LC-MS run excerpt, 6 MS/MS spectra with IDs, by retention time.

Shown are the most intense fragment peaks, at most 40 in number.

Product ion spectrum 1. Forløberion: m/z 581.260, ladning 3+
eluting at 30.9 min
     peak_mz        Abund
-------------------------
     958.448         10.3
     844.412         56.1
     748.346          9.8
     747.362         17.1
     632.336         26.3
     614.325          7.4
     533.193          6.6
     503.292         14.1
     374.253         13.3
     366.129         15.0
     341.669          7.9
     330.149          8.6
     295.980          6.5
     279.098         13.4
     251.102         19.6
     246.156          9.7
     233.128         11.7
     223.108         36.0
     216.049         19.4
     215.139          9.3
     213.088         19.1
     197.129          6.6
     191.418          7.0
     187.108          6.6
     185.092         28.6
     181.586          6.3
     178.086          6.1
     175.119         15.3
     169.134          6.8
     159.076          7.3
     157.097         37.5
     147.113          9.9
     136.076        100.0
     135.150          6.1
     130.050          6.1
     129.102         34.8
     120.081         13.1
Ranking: {"SPYSYDANPDEEKAR": 0.99}
Intensity explained: 67%
What each peak is: [(136.076, "imm Y"), (157.097, "a2"), (175.119, "y1"), (185.092, "b2"), (213.088, "int. PD"), (223.108, "int. YS-CO"), (246.156, "y2"), (251.102, "int. YS"), (279.098, "int. YD"), (366.129, "int. SYD"), (374.253, "y3"), (503.292, "y4"), (614.325, "y5-H2O"), (632.336, "y5"), (747.362, "y6"), (844.412, "y7")]

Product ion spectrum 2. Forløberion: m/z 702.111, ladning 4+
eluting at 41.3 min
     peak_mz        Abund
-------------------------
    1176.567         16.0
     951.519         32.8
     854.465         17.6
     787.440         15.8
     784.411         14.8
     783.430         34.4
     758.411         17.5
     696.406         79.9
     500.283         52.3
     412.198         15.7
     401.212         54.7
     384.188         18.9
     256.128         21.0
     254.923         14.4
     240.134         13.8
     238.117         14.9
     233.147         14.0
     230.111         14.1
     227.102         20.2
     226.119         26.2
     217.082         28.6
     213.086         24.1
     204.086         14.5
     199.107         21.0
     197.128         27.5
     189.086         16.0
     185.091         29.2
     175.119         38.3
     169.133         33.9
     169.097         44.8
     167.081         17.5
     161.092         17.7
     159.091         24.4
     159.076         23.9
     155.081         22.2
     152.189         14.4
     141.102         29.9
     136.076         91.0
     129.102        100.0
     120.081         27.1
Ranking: {"TSPWQQKEEAKSQASPAPASPVVPER": 0.90}
Intensity explained: 39%
What each peak is: [(159.091, "imm W"), (161.092, "a2"), (175.119, "y1"), (189.086, "b2"), (238.117, "int. ASP-H2O"), (240.134, "int. APA"), (256.128, "int. ASP"), (384.188, "y3-NH3"), (401.212, "y3"), (412.198, "int. PWQ"), (500.283, "y4"), (696.406, "y6"), (783.430, "y7"), (854.465, "y8"), (951.519, "y9")]

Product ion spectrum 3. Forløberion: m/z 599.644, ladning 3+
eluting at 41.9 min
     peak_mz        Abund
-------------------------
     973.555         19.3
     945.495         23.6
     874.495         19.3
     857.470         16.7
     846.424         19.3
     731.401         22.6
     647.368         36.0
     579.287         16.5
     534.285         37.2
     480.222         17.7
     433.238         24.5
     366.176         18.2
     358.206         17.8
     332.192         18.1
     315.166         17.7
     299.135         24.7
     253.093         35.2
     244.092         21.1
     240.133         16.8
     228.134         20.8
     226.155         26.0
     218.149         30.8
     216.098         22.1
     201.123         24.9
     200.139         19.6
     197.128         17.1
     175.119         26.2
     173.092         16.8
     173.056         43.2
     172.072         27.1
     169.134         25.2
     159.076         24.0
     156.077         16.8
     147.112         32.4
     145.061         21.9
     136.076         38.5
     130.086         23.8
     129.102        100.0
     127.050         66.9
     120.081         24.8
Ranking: {"GDATNLDHVQVLTTNAK": 0.99}
Intensity explained: 51%
What each peak is: [(129.102, "y1-H2O"), (130.086, "y1-NH3"), (145.061, "a2"), (147.112, "y1"), (173.056, "b2"), (200.139, "y2-H2O"), (201.123, "y2-NH3"), (216.098, "a3"), (218.149, "y2"), (244.092, "b3"), (315.166, "y3-NH3"), (332.192, "y3"), (366.176, "int. LDH"), (433.238, "y4"), (534.285, "y5"), (647.368, "y6"), (857.470, "y8-NH3"), (874.495, "y8"), (973.555, "y9")]

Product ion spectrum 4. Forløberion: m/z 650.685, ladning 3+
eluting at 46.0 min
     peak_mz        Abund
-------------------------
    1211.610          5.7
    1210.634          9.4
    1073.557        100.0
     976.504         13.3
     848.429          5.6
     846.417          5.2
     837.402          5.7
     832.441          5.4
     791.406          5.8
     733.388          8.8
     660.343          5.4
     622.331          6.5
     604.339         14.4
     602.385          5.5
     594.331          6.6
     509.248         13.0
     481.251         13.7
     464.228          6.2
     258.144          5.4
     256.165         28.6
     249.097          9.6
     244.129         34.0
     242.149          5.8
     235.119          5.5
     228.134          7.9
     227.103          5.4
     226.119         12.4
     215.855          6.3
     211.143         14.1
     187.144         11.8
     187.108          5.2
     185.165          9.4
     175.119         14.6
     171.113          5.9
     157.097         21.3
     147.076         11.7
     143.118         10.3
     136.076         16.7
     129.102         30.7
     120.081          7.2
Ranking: {"VGVLGSVQHPGSVEGASTLR": 0.99}
Intensity explained: 66%
What each peak is: [(129.102, "a2"), (143.118, "int. LG-CO"), (157.097, "b2"), (171.113, "int. LG"), (175.119, "y1"), (187.108, "int. SV"), (226.119, "int. GSV-H2O"), (228.134, "int. VQ"), (235.119, "int. HP"), (244.129, "int. GSV"), (256.165, "b3"), (258.144, "int. LGS"), (604.339, "y6"), (733.388, "y7"), (791.406, "y16²⁺"), (832.441, "y8"), (976.504, "y10"), (1073.557, "y11"), (1210.634, "y12")]

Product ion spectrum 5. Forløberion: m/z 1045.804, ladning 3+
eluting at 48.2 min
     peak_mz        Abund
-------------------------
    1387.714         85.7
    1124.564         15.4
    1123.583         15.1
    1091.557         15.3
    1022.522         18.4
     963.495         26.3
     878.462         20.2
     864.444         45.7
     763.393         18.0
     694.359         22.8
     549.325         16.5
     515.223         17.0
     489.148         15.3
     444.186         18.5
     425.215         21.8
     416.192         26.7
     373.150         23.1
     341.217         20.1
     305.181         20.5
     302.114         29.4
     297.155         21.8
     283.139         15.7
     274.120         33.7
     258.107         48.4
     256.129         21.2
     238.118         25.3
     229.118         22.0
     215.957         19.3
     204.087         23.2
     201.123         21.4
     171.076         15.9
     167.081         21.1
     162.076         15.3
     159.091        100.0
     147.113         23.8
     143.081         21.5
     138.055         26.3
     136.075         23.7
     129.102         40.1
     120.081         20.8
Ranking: {"AADWADDEEFDDPSALPAQQVTTNKDGTK": 0.90}
Intensity explained: 72%
What each peak is: [(120.081, "imm F"), (129.102, "y1-H2O"), (143.081, "b2"), (147.113, "y1"), (159.091, "imm W"), (201.123, "int. VT"), (238.118, "int. PSA-H2O"), (256.129, "int. PSA"), (258.107, "b3"), (274.120, "int. DW-CO"), (297.155, "int. PAQ"), (302.114, "int. DW"), (305.181, "y3"), (373.150, "int. ADW"), (416.192, "a4"), (425.215, "int. PAQQ"), (444.186, "b4"), (489.148, "int. DDEE"), (515.223, "b5"), (694.359, "y13²⁺"), (763.393, "y7"), (864.444, "y8"), (878.462, "y17²⁺"), (1091.557, "y10"), (1387.714, "y13")]

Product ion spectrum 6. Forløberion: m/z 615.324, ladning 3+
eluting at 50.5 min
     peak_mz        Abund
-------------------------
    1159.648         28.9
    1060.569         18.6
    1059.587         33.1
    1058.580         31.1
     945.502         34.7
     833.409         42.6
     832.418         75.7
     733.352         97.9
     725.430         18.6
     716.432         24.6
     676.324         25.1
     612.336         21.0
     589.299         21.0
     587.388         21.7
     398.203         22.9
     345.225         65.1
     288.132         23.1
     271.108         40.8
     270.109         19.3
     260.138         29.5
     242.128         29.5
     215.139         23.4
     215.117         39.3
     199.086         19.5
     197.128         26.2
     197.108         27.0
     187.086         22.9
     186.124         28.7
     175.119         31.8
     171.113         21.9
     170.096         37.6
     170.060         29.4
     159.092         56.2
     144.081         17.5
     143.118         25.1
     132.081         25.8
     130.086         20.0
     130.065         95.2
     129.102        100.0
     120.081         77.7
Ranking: {"WTPDGKTLIVGSEDLGR": 0.99}
Intensity explained: 45%
What each peak is: [(159.092, "imm W"), (175.119, "y1"), (215.117, "y2-NH3"), (260.138, "a2"), (270.109, "int. PDG"), (288.132, "b2"), (345.225, "y3"), (398.203, "int. PDGK"), (589.299, "y5"), (612.336, "int. PDGKTL"), (676.324, "y6"), (733.352, "y7"), (832.418, "y8"), (945.502, "y9"), (1058.580, "y10"), (1059.587, "y10 isotope"), (1159.648, "y11")]

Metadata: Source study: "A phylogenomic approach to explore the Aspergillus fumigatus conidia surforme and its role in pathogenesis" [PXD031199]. Protease: trypsin. Acquisition instrument: Q Exactive HF.